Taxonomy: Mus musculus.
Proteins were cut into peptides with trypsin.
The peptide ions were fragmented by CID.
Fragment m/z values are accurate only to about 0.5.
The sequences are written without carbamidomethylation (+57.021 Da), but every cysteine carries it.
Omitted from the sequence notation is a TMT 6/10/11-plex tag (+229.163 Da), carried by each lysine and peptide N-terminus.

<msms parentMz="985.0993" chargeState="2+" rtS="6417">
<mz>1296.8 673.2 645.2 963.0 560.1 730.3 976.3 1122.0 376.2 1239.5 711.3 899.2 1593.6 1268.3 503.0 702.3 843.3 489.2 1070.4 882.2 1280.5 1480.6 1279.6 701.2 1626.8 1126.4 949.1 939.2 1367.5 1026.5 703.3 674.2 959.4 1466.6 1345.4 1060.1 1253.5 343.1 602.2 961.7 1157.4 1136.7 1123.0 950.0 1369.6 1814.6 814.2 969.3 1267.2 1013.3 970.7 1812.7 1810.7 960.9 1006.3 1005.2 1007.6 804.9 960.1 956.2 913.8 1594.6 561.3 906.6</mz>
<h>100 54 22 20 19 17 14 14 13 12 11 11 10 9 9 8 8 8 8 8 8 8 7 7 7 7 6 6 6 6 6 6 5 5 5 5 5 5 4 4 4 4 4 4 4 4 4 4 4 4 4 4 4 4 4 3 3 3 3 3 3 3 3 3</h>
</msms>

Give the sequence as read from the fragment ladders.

The precursor at m/z 985.0993, charge 2+, has a neutral mass of 1968.184 Da.

y series read C-terminus first; origin at water plus a proton (19.018):
y1 376.2: +357.2 = K(+229.16)
y2 489.2: +113.0 = L/I
y3 602.2: +113.0 = L/I
y(n) 730.3: +128.1 = possibly Q, or A + G
y(n) 843.3: +113.0 = L/I
y(n) 1070.4: +227.1 = possibly A + R, or L/I + N, or Q + V
y(n) 1296.8: +226.4 = possibly E + P, or L/I + L/I
y(n) 1466.6: +169.8 = possibly A + V, or G + L/I
y(n) 1626.8: +160.2 = C(+57.02)
The last y ion falls 342.4 short of MH+, which corresponds to L/I with the terminal +229.16

The b ladder begins at 1.007 (a proton) and is read from the N-terminus:
b1 343.1: +342.1 = L/I with the terminal +229.16
b2 503.0: +159.9 = C(+57.02)
b3 560.1: +57.1 = G
b(n) 899.2: +339.1 = a gap, left open
b(n) 1013.3: +114.1 = N
b(n) 1126.4: +113.1 = L/I
b(n) 1239.5: +113.1 = L/I
b(n) 1367.5: +128.0 = possibly Q, or A + G
b(n) 1480.6: +113.1 = L/I
b(n) 1593.6: +113.0 = L/I
Mass difference, last b ion to MH+ minus H2O: 357.6 = K(+229.16)

Given the precursor mass, the b ion at 560.1 and the y ion at 1296.8 break bonds that are 113.3 apart: L/I

Combined: LCGL{226.4}NLL{128.0}LLK. These steps give only the mass of each gap. Any L could be I.

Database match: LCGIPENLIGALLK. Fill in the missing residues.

The gap of 226.4 is PE, calculated 226.095.
The gap of 128.0 is GA, calculated 128.059.
Whole peptide: calculated 1968.185 Da, measured 1968.184.

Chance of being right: 99%
Explained peaks: y1 376.2; y2 489.2; y3 602.2; y5 730.3; y6 843.3; y8 1070.4; y10 1296.8; y12 1466.6; y13 1626.8; b1 343.1; b2 503.0; b3 560.1; b6 899.2; b7 1013.3; b8 1126.4; b9 1239.5; b11 1367.5; b12 1480.6; b13 1593.6; a4 645.2; b4 or y4 673.2; b3 iso1 561.3; b13 iso1 1594.6